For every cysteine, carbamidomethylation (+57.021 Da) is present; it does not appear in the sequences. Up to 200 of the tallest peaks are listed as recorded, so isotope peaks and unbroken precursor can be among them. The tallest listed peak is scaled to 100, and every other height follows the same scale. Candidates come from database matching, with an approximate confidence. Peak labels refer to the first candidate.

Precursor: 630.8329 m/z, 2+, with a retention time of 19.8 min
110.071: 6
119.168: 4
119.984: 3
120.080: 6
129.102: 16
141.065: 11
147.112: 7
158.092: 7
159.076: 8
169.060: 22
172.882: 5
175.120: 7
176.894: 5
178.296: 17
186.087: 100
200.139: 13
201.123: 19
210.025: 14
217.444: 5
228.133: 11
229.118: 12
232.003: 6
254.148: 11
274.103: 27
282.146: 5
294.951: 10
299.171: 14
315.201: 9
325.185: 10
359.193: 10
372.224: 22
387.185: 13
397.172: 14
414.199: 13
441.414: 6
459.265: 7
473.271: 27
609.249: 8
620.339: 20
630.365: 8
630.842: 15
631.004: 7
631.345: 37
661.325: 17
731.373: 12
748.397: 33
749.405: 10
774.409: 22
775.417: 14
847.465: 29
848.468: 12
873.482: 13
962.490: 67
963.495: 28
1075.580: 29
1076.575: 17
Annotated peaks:
ion	m/z
b2	186.087
y9	962.490
y7	748.397
y8	847.465
y10	1075.580
y9 isotope	963.495
y5	473.271
y4	372.224
b2-17	169.060
y6	620.339
y2-17	201.123
y10 isotope	1076.575
y1-18	129.102
b3	299.171
b4-17	397.172
b4	414.199
y2-18	200.139
int. LD	229.118
y7-17	731.373
y8 isotope	848.468
int. TG-18	141.065
int. NL	228.133
y7 isotope	749.405
y3	315.201
int. TG	159.076
a2	158.092
y1	147.112
immonium F	120.080
b3-17	282.146
Hits:
* ANLDVQFTGPAK: near certain, 99%
Mods: none | Chemical formula: C56H89N15O18 | Precursor mass error: +0.2 ppm | Residues whose order the peaks leave open: A1-N2, P10-A11

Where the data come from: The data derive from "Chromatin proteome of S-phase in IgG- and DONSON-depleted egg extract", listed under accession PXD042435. Derived from Xenopus laevis. Conditions of this sample: material: egg extract replicating chromatin; fraction: band 02. Proteolysis: trypsin. Tandem mass spectra were obtained on Orbitrap Fusion Lumos.